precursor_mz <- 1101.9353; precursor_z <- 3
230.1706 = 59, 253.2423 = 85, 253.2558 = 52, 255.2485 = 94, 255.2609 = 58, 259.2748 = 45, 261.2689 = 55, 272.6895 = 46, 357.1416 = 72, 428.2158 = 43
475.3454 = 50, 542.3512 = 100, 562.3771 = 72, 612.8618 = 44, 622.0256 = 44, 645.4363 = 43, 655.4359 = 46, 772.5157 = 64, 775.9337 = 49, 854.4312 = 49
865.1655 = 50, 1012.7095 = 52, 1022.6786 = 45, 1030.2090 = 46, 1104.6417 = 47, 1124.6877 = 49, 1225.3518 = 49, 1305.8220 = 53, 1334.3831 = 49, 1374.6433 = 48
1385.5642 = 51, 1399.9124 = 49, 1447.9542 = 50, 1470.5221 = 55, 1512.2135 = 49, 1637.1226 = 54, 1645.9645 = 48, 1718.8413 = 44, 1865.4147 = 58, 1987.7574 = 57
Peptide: (+229.16)-QAIIWGYGPSPGSDVTVSLSGETPISVK(+229.16)
Assignment confidence: 60%
Close rivals: -
Interpreted peaks: 230.1706 [intact tag], 272.6895 [y3-H2O²⁺], 475.3454 [y2], 542.3512 [b3], 562.3771 [y3], 655.4359 [b4], 772.5157 [y5], 1645.9645 [y14]

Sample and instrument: The sample originates from Mytilus galloprovincialis. Sample conditions: material: oocytes; multiplexed conditions: seawater control, DMSO 1.5 M, ethylene glycol 1.5 M, each cryoprotectant with flash freezing or monitored slow freezing; fraction: 6. Enzymatic digestion was performed using trypsin. Mass spectrometer: LTQ Orbitrap Elite.